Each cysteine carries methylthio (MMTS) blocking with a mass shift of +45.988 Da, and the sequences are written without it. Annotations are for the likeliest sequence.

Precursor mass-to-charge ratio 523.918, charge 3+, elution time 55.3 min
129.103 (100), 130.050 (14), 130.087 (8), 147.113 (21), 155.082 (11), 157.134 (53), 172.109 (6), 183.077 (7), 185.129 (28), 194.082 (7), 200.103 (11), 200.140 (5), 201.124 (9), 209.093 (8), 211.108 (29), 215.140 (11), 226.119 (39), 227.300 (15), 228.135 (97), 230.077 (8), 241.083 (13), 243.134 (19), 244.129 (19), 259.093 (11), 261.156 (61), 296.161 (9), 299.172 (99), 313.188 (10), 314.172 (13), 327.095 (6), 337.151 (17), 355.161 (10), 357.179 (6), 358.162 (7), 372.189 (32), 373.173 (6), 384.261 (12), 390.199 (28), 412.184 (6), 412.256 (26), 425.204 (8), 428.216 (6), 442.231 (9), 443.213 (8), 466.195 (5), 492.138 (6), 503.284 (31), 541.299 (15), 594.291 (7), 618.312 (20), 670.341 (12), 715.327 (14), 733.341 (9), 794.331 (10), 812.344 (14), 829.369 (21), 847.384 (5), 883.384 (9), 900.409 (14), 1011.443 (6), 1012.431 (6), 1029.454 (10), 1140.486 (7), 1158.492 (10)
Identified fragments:
mz,ion
129.103,y1-H2O
299.172,b3
228.135,b2
261.156,y2
157.134,int. AL-CO
372.189,y3-H2O
503.284,y4
211.108,b2-NH3
390.199,y3
185.129,int. AL
412.256,b4
829.369,y7
147.113,y1
618.312,y5
243.134,int. LE
244.129,y2-NH3
541.299,b5
715.327,y6
900.409,y8
812.344,y7-NH3
314.172,int. ALE
241.083,int. EE-H2O
670.341,b6
384.261,a4
215.140,int. LE-CO
259.093,int. EE
200.103,int. QA
1029.454,y9
1158.492,y10
313.188,int. QAL
883.384,y8-NH3
296.161,int. ALE-H2O
442.231,int. QALE
130.087,y1-NH3
443.213,int. ALEE
358.162,int. DLE
1140.486,y10-H2O
1011.443,y9-H2O
1012.431,y9-NH3
172.109,int. QA-CO
373.173,y3-NH3
357.179,int. LEN
327.095,int. NN[Ammonia-loss]D
200.140,a2
Best hit: VQALEEANN[Ammonia-loss]DLENK [favoured] / VQALEEAN[Ammonia-loss]NDLENK [outside chance]

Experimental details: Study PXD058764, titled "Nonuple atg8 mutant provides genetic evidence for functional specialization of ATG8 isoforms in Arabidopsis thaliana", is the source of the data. The sample was sourced from Arabidopsis thaliana. Conditions of this sample: strain: Col-0; material: seedlings, 7-day-old; extract: streptavidin pull-down of biotinylated proteins, on-bead trypsin digest. For digestion, trypsin was used. Recorded with HCD fragmentation (instrument: Orbitrap Exploris 480).